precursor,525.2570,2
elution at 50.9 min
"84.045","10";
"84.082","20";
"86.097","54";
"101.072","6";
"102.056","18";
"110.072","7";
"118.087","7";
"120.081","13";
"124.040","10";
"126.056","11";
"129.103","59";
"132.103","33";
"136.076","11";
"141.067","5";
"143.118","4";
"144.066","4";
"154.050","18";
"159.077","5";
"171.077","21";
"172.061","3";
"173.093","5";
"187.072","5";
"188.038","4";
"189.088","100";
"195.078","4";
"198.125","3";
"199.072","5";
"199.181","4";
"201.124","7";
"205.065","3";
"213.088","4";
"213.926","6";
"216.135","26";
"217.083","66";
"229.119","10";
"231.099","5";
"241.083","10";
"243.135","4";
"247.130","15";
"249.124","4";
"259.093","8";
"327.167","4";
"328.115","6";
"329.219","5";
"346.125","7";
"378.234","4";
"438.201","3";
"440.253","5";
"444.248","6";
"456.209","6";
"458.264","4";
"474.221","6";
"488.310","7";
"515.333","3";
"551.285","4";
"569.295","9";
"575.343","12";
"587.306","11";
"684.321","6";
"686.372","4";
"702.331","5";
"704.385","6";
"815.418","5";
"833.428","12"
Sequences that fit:
1. SEEESKIDL (confident)
Molecular formula: C43H72N10O20; Calculated mass: 1048.4924 Da; Mass error: +6.7 ppm; Matched intensity: 61%; Bonds covered: 6 of 8; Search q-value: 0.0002; Protein: Tyrosine--tRNA ligase, cytoplasmic (YARS1, P54577); Species: Homo sapiens
Fragment matches: 84.05 is imm(E-H2O) | 84.08 is imm(K-NH3) | 86.10 is imm(L/I) | 102.06 is imm(E) | 132.10 is y1 | 189.09 is a2 | 198.13 is internal-SK-H2O | 199.07 is b2-H2O | 216.14 is internal-SK | 217.08 is b2 | 229.12 is y2-H2O | 231.10 is internal-EE-CO | 241.08 is internal-EE-H2O | 247.13 is y2 | 259.09 is internal-EE | 328.12 is b3-H2O | 329.22 is internal-SKI | 346.13 is b3 | 444.25 is internal-SKID | 458.26 is internal-ESKI | 474.22 is internal-EESK | 488.31 is y4 | 575.34 is y5 | 686.37 is y6-H2O | 704.39 is y6 | 815.42 is y7-H2O | 833.43 is y7

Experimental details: The sample comes from Homo sapiens. Sample details: strain: HAP1; material: cultured cells; extract: HLA class I immunopeptides (W6/32 immunoprecipitation). Enzyme field: none; sample not digested. Instrument and fragmentation method: Q Exactive HF, HCD.